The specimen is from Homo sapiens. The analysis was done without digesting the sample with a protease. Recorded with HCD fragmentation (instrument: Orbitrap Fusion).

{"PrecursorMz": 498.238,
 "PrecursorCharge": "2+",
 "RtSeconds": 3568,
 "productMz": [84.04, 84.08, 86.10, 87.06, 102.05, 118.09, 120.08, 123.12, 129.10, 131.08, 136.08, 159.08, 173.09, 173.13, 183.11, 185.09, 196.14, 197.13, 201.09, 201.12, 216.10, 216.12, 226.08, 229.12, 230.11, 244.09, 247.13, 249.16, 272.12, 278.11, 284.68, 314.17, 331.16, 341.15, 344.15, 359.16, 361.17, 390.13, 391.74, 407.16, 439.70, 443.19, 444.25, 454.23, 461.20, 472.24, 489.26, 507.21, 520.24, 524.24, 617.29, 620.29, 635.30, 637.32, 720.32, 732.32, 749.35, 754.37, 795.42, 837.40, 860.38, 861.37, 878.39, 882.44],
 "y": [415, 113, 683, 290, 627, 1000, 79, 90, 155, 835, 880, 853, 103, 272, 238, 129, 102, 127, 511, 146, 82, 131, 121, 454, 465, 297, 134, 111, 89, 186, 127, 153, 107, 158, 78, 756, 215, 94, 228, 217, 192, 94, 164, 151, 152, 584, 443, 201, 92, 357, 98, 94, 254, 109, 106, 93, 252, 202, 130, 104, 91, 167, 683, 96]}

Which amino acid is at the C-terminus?
Valine (V)

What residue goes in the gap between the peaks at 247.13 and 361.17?
Observed difference: 114.04. Matching residue: asparagine (N). Residue mass: 114.04.

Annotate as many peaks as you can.
118.09 -> y1; 247.13 -> y2; 361.17 -> y3; 524.24 -> y4; 637.32 -> y5; 837.40 -> y7; 159.08 -> b2; 230.11 -> b3; 359.16 -> b4; 472.24 -> b5; 635.30 -> b6; 749.35 -> b7; 878.39 -> b8; 229.12 -> y2-H2O; 344.15 -> y3-NH3; 507.21 -> y4-NH3; 620.29 -> y5-NH3; 341.15 -> b4-H2O; 454.23 -> b5-H2O; 617.29 -> b6-H2O; 732.32 -> b7-NH3; 860.38 -> b8-H2O; 861.37 -> b8-NH3; 131.08 -> a2; 331.16 -> a4; 444.25 -> a5; 173.09 -> int. AE-CO; 201.09 -> int. AE; 216.10 -> int. NE-CO; 226.08 -> int. NE-H2O; 244.09 -> int. NE; 272.12 -> int. AAE; 278.11 -> int. YN; 314.17 -> int. AEI; 407.16 -> int. YNE; 520.24 -> int. EIYN; 84.04 -> imm. E-H2O; 86.10 -> imm. L/I; 87.06 -> imm. N; 102.05 -> imm. E; 136.08 -> imm. Y

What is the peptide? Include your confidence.
SAAEIYNEV
Assignment confidence: 99%

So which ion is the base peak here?
The m/z 118.09 peak is y1, meaning the last residue (V), charge 1+.